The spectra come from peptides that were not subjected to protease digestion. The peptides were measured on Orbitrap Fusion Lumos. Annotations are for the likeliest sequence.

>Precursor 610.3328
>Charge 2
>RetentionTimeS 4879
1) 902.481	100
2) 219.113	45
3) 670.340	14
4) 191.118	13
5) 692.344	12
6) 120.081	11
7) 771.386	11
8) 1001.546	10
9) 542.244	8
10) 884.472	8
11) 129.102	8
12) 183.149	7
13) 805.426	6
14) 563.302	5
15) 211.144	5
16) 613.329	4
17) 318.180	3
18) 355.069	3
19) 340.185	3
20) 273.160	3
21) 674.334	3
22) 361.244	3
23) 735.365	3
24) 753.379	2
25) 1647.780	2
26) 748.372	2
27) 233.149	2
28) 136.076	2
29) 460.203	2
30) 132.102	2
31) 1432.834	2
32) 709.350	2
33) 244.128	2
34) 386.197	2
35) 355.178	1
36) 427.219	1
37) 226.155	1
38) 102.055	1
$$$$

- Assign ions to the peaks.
  102.06 [imm. E]; 120.08 [imm. F]; 132.10 [y1]; 183.15 [PI-CO internal]; 191.12 [a2]; 211.14 [PI internal]; 219.11 [b2]; 233.15 [y2]; 244.13 [DK internal]; 318.18 [b3]; 340.19 [PIE internal]; 361.24 [y3]; 427.22 [PIES internal]; 460.20 [ESDK internal]; 542.24 [PIESD internal]; 563.30 [y5]; 670.34 [PIESDK internal]; 674.33 [y6-H2O]; 692.34 [y6]; 805.43 [y7]; 884.47 [y8-H2O]; 902.48 [y8]; 1001.55 [y9]

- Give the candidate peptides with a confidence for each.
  {"FAVPIESDKTL": "confident, 99%"}

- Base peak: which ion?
  m/z 902.481 is y8: the last 8 residues (PIESDKTL), charge 1+.

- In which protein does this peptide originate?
  RAD52 motif-containing protein 1 (RDM1, Q8NG50), residues 7 to 17.

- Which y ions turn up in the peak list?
  y1, y2, y3, y5, y6, y7, y8 and y9.

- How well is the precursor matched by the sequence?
  Referenced to the computed m/z of 610.3321, the error is +1.2 ppm.